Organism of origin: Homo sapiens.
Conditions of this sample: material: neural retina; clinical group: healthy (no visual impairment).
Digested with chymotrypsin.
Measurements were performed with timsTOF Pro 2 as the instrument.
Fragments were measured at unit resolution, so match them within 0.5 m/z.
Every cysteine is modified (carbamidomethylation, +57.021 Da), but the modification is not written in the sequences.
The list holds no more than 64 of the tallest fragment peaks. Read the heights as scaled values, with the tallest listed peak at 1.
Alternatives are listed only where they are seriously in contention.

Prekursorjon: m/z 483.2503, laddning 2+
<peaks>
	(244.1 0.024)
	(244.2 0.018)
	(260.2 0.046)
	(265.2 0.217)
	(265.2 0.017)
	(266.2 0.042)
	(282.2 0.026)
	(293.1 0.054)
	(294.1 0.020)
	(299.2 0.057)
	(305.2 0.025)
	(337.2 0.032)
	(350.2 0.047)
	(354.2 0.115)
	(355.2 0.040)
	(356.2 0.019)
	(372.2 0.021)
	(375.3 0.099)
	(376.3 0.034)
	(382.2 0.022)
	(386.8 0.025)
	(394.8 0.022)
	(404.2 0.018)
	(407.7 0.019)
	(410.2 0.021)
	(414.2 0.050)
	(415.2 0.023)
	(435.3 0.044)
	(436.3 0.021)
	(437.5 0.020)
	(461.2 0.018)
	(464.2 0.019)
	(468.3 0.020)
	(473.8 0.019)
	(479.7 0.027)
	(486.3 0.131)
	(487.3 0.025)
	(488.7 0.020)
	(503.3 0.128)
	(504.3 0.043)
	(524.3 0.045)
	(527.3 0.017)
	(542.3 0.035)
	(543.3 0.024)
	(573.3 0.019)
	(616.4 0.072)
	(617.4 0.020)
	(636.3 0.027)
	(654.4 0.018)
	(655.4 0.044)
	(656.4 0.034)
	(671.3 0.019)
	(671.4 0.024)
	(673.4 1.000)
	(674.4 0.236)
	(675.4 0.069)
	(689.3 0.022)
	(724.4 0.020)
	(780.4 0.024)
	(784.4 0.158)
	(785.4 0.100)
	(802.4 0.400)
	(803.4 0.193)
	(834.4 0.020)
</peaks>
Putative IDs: {"YEGLQDKL": "99%"}
Mods: none | Chemical formula: C43H68N10O15 | Theoretical neutral mass: 964.4866 Da | Error: -0.5 ppm | Bond coverage: 7 of 7 | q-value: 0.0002 | Source protein: Hepatocyte growth factor-regulated tyrosine kinase substrate (HGS, O14964)
Explained peaks:
260.2 → y2
375.3 → y3
503.3 → y4
616.4 → y5
673.4 → y6
802.4 → y7
293.1 → b2
350.2 → b3
834.4 → b7
486.3 → y4-NH3
655.4 → y6-H2O
784.4 → y7-H2O
689.3 → b6-NH3
265.2 → a2
435.3 → a4
376.3 → y3 13C
487.3 → y4-NH3 13C
504.3 → y4 13C
617.4 → y5 13C
674.4 → y6 13C
803.4 → y7 13C